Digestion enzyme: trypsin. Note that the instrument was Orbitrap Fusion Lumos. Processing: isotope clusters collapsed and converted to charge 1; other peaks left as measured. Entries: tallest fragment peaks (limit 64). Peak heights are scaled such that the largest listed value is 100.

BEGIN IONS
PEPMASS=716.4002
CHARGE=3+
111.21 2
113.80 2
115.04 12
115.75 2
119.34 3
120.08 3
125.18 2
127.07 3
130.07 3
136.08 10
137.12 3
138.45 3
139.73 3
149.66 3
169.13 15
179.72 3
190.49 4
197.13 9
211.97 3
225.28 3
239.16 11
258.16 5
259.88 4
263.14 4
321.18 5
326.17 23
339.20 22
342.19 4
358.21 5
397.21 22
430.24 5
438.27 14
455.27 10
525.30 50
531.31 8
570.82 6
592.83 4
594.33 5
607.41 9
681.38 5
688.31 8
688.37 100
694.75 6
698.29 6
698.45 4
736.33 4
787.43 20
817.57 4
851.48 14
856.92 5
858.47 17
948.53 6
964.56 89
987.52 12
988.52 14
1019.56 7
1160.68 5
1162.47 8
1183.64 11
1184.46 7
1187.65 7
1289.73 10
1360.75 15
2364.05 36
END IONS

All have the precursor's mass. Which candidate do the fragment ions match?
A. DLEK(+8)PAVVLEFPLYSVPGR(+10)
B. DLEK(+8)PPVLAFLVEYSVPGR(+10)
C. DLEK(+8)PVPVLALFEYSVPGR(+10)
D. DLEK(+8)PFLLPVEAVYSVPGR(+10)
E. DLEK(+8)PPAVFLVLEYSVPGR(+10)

It's D: DLEK(+8)PFLLPVEAVYSVPGR(+10).

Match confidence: very strong, 99%
Ions assigned:
y6	688.37
b8	964.56
y5	525.30
int PVE	326.17
y3	339.20
int PVEA	397.21
y7	787.43
y8	858.47
int PV-CO	169.13
b12	1360.75
y9+i	988.52
y4	438.27
b7	851.48
y9	987.52
y11	1183.64
b11	1289.73
Y immonium	136.08
int PV	197.13
b9^2	531.31
int PFL	358.21
b10	1160.68
int VY	263.14
F immonium	120.08